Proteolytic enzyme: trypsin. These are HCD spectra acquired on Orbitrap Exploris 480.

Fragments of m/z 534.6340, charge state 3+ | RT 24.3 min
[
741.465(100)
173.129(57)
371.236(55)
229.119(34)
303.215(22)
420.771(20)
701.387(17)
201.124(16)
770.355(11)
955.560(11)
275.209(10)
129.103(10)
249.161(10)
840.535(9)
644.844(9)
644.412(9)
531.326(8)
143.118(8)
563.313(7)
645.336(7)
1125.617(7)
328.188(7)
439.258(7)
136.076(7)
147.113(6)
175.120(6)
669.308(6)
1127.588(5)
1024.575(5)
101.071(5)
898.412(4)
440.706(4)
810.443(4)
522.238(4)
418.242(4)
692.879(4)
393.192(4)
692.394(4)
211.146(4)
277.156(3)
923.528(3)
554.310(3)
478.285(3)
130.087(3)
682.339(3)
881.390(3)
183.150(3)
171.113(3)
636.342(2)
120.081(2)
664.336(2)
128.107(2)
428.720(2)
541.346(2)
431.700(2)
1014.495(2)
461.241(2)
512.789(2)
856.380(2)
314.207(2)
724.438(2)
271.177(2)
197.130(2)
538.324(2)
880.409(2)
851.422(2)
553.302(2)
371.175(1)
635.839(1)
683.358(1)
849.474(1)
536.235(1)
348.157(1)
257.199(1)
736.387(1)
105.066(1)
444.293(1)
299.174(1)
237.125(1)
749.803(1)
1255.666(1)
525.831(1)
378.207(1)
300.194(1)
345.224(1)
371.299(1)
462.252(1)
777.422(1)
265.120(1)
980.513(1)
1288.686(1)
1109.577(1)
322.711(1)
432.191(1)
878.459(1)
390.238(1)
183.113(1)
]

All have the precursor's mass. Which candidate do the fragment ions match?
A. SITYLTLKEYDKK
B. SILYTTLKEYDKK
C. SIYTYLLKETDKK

Answer B: SILYTTLKEYDKK. Matches (b and y ions) = 13 for A, 18 for B and 6 for C.

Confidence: 99%
Peak identities:
y1 +K	147.11
y2 +K	275.21
y3 +D	390.24
y4 +Y	553.30
y4++	277.16
y5 +E	682.34
y6 +K	810.44
y7 +L	923.53
y8 +T	1024.58
y8++	512.79
y9 +T	1125.62
y9++	563.31
y10 +Y	1288.69
y10++	644.84
y11++ +L	701.39
b2 +SI	201.12
b3 +L	314.21
b11++	664.34
y1-H2O	129.10
y1-NH3	130.09
y2-H2O	257.20
y9-H2O++	554.31
y10-H2O++	635.84
y10-NH3++	636.34
y11-NH3++	692.88
b2-H2O	183.11
a2	173.13
LYT internal	378.21
KEYD internal	536.24
immonium Y	136.08
Likely interfering peptide: IDVPLIDKR, charge 2, m/z 534.83; its peaks: y1 175.12, b2 229.12, y2 303.22, b3 328.19, y3 418.24, y4 531.33, b5 538.32, y5 644.41, y6 741.47, y7 840.54, y8 955.56